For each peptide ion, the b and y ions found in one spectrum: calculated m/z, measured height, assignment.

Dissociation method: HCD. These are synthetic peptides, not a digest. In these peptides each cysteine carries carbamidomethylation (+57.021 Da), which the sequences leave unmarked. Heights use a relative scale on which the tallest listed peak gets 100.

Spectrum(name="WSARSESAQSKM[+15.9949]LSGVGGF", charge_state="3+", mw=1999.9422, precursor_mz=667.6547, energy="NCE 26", mz_array=[166.086,223.108,274.119,280.129,379.198,402.685,436.219,438.204,501.257,502.233,523.251,545.749,563.782,588.289,609.797,683.314,717.331,739.856,783.371,804.363,811.883,861.417,864.423,875.401,889.928,907.939,918.439,998.498,1003.459,1090.491,1218.586], intensity_array=[100,44,2,39,5,1,6,3,4,6,6,3,1,3,2,4,8,13,12,8,30,62,2,14,27,3,37,10,18,9,2], ann=["y1","y2","b2","y3","y4","b7++","y5","b8++","b4","b9++","y6","b10++","y11++","b5","b11++","b12++","b6","b13++","y8","b7","b15++","b16++","y17++","b8","b17++","y18++","b18++","y10","b9","b10","b11"])

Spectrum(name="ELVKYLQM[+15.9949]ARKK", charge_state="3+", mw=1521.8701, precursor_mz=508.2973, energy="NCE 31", mz_array=[147.113,243.134,251.677,275.208,325.194,342.202,389.224,431.309,437.755,445.766,527.297,591.345,624.842,633.361,640.879,649.381,688.890,697.421,777.440,890.524,1053.587], intensity_array=[10,35,2,2,5,4,5,4,3,14,62,80,5,8,100,16,28,12,6,5,4], ann=["y1","b2","y4++","y2","y5++","b3","y6++","y3","b7++","y7++","y8++","y9++","b10++","b5","y10++","y5","b11++","y11++","y6","y7","y8"])

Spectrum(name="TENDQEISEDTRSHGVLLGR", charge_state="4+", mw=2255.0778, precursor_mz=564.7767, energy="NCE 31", mz_array=[175.119,231.098,232.140,345.140,345.224,365.884,447.241,458.309,460.167,476.251,513.946,548.323,556.960,557.377,588.226,599.646,605.836,614.398,637.989,670.357,676.003,713.873,717.269,770.416,834.937,898.966,956.480], intensity_array=[3,24,2,2,5,4,2,10,3,13,6,32,1,1,2,2,14,8,6,25,11,100,6,38,28,8,3], ann=["y1","b2","y2","b3","y3","y10+++","y12+++","y4","b4","y13+++","y14+++","y10++","y15+++","y5","b5","y16+++","y11++","y6","y17+++","y12++","y18+++","y13++","b6","y14++","y15++","y16++","y17++"])

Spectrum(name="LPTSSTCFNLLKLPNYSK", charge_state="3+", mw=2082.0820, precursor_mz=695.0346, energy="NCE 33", mz_array=[147.113,199.108,211.144,234.145,397.208,425.245,511.251,608.304,721.388,738.400,748.900,799.424,842.940,849.483,886.456,894.403,936.980,962.567,985.506,1008.445], intensity_array=[40,19,30,27,7,6,4,100,49,4,14,12,20,43,37,6,37,28,15,15], ann=["y1","y3++","b2","y2","y3","y7++","y4","y5","y6","b13++","y12++","y13++","y14++","y7","y15++","b8","y16++","y8","y17++","b9"])

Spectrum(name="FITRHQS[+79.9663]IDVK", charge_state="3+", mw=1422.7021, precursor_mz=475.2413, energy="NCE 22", mz_array=[147.113,246.181,261.160,328.187,361.208,385.178,392.217,474.292,518.309,532.258,582.282,589.771,638.824,639.306,641.291,655.367], intensity_array=[8,54,6,1,2,2,2,1,1,3,41,100,9,7,1,4], ann=["y1","y2","b2","b5++","y3","y6++","b6++","y4","b4","b8++","y9++","b9++","y10++","b10++","y5","b5"])

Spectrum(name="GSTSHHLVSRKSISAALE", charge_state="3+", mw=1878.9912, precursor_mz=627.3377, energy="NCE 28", mz_array=[145.061,148.060,261.145,360.675,410.209,470.199,531.301,595.823,607.258,639.339,695.881,705.907,720.342,739.397,774.436,774.916,810.434,817.952,818.462,819.411,866.976], intensity_array=[1,45,25,1,2,6,14,1,5,3,4,1,5,6,4,18,100,3,4,3,32], ann=["b2","y1","y2","b7++","b8++","b5","y10++","b11++","b6","b12++","b13++","y13++","b7","b14++","y14++","b15++","b16++","y15++","y8","b8","b17++"])

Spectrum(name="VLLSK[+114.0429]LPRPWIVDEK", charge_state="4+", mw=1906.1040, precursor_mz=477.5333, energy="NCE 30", mz_array=[147.113,213.160,245.629,276.155,326.244,391.182,413.276,443.737,490.251,498.952,511.329,521.788,527.963,565.658,570.314,603.352,626.856,652.896,655.414,709.438,747.925,791.441,847.983,886.467,1139.621], intensity_array=[13,41,2,43,4,17,2,1,27,2,2,1,9,13,100,7,20,5,5,2,12,45,5,5,2], ann=["y1","b2","y4++","y2","b3","y3","b4","y7++","y4","y11+++","b8++","y8++","y12+++","y13+++","y9++","y14+++","y10++","b10++","b5","b11++","y11++","y12++","y13++","y7","y9"])

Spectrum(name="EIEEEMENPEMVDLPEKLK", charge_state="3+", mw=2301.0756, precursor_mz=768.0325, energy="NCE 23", mz_array=[147.113,243.134,364.239,372.177,388.292,421.753,471.287,536.807,614.387,630.262,649.855,706.876,727.471,761.302,771.398,836.918,842.498,901.439,941.567,965.960,1004.388,1030.482,1072.607,1298.702], intensity_array=[2,25,3,8,1,2,2,2,8,5,31,40,7,2,71,100,6,86,5,63,2,85,3,5], ann=["y1","b2","y6++","b3","y3","y7++","y8++","y9++","y5","b5","y11++","y12++","y6","b6","y13++","y14++","y7","y15++","y8","y16++","b8","y17++","y9","y11"])